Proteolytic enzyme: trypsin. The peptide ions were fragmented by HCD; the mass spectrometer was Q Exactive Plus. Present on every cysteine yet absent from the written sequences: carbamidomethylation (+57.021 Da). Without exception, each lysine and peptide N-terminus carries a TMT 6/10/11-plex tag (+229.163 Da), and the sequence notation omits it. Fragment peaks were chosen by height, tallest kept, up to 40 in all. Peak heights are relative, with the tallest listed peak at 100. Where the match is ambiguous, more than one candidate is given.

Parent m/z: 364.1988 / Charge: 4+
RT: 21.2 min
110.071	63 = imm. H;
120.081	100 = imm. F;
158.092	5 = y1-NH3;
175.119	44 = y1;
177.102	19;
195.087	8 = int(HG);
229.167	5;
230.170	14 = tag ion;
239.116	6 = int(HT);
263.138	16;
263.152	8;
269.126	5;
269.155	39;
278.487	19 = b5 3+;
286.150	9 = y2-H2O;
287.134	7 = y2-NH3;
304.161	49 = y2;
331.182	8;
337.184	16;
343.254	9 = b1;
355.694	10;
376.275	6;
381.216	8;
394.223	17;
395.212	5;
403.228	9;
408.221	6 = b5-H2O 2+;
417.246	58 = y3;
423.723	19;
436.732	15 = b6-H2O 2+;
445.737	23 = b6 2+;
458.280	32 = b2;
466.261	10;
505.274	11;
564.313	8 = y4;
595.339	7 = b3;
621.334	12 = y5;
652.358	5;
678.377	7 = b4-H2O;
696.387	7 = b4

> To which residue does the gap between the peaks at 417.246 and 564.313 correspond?
Spacing 147.067 -> phenylalanine (F), residue mass 147.068.

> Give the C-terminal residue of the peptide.
R (arginine).

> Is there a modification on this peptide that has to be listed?
The answer is no.

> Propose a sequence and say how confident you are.
LDHTHGFLER
Estimated confidence: 99%